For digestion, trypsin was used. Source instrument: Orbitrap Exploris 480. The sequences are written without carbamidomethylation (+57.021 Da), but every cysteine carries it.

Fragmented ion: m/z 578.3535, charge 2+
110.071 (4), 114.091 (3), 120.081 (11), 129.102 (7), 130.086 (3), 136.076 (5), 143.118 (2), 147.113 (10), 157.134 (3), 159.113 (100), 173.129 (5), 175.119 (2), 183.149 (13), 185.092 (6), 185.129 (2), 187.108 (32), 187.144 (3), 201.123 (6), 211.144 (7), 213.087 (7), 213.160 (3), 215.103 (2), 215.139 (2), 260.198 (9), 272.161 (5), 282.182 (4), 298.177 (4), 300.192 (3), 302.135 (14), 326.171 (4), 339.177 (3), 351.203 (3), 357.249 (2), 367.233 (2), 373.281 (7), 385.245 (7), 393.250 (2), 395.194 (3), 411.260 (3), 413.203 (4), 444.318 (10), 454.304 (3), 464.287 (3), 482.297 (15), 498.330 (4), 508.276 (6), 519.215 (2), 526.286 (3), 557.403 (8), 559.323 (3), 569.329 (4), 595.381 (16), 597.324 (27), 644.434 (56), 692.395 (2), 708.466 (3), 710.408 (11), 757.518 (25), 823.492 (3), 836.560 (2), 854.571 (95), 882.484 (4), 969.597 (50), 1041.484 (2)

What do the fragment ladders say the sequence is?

The precursor ion at m/z 578.3535 carries charge 2+, so its neutral mass is 1154.692 Da.

y-ion series, C-terminus onward, starting at 19.018 (water plus a proton):
y1 147.113: +128.095 = K
y2 260.198: +113.085 = L/I
y3 373.281: +113.083 = L/I
y4 444.318: +71.037 = A
y5 557.403: +113.085 = L/I
y6 644.434: +87.031 = S
y7 757.518: +113.084 = L/I
y8 854.571: +97.053 = P
y9 969.597: +115.026 = D
Gap from the last y ion to MH+: 186.10 = tentatively S + V, order unknown

b series, N-terminal residue first, counted from a proton (1.007):
b2 187.108: +186.101 = tentatively S + V, order unknown
b3 302.135: +115.027 = D

Partial sequence: [gap 186.101]DPLSLALLK. L is written for L/I.

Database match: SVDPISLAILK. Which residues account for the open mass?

Gap 186.101 -> SV (186.100)
Its calculated mass is 1154.691 Da, and the precursor gives 1154.692.

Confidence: confident
Assignments: 129.102: y1-H2O, 130.086: y1-NH3, 147.113: y1, 157.134: internal-LA-CO, 159.113: a2, 173.129: internal-IS-CO, 183.149: internal-PI-CO, 185.092: internal-DP-CO, 185.129: internal-LA, 187.108: b2, 201.123: internal-IS, 211.144: internal-PI, 213.087: internal-DP, 215.103: internal-VD, 260.198: y2, 272.161: internal-SLA, 298.177: internal-PIS, 302.135: b3, 326.171: internal-DPI, 373.281: y3, 385.245: internal-ISLA, 411.260: internal-PISL, 413.203: internal-DPIS, 444.318: y4, 482.297: internal-PISLA, 557.403: y5, 595.381: internal-PISLAI, 644.434: y6, 757.518: y7, 836.560: y8-H2O, 854.571: y8, 969.597: y9